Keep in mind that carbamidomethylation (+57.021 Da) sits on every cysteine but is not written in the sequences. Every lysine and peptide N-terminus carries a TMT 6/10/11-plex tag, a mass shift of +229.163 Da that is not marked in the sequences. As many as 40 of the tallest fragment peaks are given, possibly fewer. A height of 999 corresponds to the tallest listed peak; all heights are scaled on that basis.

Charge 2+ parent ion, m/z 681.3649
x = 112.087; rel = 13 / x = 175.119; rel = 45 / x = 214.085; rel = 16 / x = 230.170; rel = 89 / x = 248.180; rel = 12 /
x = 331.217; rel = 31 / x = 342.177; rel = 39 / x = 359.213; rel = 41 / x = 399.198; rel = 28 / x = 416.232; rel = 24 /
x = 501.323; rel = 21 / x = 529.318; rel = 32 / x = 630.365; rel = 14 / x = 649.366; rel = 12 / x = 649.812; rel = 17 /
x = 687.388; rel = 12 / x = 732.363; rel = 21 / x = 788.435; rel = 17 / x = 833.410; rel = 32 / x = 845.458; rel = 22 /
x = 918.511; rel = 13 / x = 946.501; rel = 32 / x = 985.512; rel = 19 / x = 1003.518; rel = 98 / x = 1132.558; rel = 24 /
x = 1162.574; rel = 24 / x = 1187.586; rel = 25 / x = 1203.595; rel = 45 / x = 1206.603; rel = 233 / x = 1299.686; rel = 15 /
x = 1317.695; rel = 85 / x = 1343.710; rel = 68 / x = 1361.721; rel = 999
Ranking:
1. EGLTGTGTGPSR, probability 0.99
Formula: C53[13C]4H97N16[15N]O21
Explained intensity: 74%
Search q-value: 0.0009
Organism: Homo sapiens
Observed mass: 1360.715 Da
Interpreted peaks: 1361.721 p; 1003.518 b9; 230.170 tag ion; 175.119 y1; 359.213 b1; 342.177 y3-NH3; 529.318 b3; 833.410 y9; 946.501 b8; 331.217 a1; 399.198 y4-NH3; 416.232 b2; 845.458 b7; 501.323 a3; 732.363 y8; 985.512 b9-H2O; 788.435 b6; 630.365 b4; 918.511 a8; 112.087 imm. R-NH3; 687.388 b5

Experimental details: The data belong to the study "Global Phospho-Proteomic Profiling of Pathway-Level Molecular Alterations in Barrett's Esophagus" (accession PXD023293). Sample from Homo sapiens. Sample conditions: material: esophageal biopsy; multiplexed: Barrett's esophagus, paired adjacent normal and non-Barrett's control biopsies. Proteolysis was carried out with trypsin. Analysis was carried out on Q Exactive HF-X. Processing: isotope clusters collapsed and converted to charge 1; other peaks left as measured.